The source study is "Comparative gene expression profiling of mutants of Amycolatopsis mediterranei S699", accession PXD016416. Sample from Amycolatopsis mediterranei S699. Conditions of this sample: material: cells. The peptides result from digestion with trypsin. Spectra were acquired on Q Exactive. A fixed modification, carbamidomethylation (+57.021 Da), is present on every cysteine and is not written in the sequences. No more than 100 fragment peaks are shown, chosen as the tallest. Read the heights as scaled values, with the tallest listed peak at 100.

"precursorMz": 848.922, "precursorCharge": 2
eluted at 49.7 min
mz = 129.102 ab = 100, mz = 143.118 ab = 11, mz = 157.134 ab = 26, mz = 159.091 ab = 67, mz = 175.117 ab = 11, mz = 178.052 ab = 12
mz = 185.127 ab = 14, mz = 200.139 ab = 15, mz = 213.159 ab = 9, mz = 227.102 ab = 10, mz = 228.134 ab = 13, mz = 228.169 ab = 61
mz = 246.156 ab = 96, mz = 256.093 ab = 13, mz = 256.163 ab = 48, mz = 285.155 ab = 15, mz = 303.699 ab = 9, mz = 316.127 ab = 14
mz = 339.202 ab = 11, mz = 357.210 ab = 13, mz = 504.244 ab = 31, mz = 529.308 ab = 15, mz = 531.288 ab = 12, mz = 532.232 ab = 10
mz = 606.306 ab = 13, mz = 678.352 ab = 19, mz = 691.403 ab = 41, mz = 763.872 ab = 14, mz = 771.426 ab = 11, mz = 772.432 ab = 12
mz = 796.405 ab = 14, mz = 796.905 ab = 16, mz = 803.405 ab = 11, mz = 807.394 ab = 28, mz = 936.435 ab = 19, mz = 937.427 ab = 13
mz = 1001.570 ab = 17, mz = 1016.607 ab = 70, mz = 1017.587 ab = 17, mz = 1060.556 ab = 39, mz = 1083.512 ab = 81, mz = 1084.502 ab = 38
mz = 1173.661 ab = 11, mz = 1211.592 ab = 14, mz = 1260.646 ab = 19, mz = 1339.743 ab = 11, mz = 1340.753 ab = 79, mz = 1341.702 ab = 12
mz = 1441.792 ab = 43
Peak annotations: 143.118 a_2, 159.091 imm. W, 175.117 y_1, 246.156 y_2, 531.288 y_5, 606.306 y_10(2+), 678.352 y_6, 763.872 y_12(2+), 807.394 y_7, 936.435 y_8, 1083.512 y_9, 1211.592 y_10
Ranking:
1) AVWEKFEEFGLDAR 0.99
Modified residues: none
Theoretical neutral mass: 1695.8257 Da
Explained intensity: 30%
Neutral mass: 1695.829 Da